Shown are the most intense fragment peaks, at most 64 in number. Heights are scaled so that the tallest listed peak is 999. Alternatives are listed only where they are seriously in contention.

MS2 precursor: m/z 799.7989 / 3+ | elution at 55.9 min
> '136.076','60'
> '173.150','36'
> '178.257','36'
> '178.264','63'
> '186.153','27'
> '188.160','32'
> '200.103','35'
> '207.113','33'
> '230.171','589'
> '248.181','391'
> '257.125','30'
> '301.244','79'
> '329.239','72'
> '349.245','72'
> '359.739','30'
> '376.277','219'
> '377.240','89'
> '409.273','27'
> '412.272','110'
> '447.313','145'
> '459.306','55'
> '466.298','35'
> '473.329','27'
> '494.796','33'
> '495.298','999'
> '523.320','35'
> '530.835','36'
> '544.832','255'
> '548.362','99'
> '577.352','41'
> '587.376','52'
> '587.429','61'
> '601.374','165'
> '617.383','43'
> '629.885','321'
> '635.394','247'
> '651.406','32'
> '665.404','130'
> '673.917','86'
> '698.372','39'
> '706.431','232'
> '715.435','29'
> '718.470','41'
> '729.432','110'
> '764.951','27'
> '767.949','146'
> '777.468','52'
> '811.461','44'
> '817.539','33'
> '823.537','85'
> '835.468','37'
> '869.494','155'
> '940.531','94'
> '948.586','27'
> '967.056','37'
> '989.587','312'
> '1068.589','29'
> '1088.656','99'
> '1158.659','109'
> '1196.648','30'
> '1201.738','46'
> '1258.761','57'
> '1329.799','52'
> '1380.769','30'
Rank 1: [+229.1629]-K[+229.1629]MVGDVIGAQAYASTAK[+229.1629]
Certainty: almost certain
Mods: a TMT 6/10/11-plex tag on the N-terminus, a TMT 6/10/11-plex tag on K1 and a TMT 6/10/11-plex tag on K17; Chemical formula: C98[13C]12H184N23[15N]3O30S; Mass error: +1.8 ppm; Matched intensity: 69%; Bond coverage: 15 of 16; Observed mass: 2396.375 Da; Order not shown by the fragments: G4-D5
Peak assignments: y1 at 376.277; y2 at 447.313; y3 at 548.362; y4 at 635.394; y5 at 706.431; y6 at 869.494; y7 at 940.531; y8 at 1068.589; y10 at 1196.648; b1 at 587.429; b2 at 718.470; b2^2 at 359.739; b3 at 817.539; b3^2 at 409.273; b5 at 989.587; b5^2 at 495.298; b6 at 1088.656; b6^2 at 544.832; b7 at 1201.738; b7^2 at 601.374; b8 at 1258.761; b8^2 at 629.885; b9 at 1329.799; b9^2 at 665.404; b10^2 at 729.432; b11^2 at 764.951; y4-H2O at 617.383; AQ internal at 200.103; GAQ internal at 257.125; imm(Y) at 136.076; tag ion at 230.171

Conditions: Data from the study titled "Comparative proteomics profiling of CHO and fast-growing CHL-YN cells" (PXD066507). Sampled organism(s): Cricetulus griseus. Sample details: tmt channels: CHO-K1-IgG cells, CHL-YN-IgG cells, lung tissue (triplicates); fraction: 24. Enzyme: trypsin. Spectra were recorded on Orbitrap Fusion Lumos using HCD fragmentation.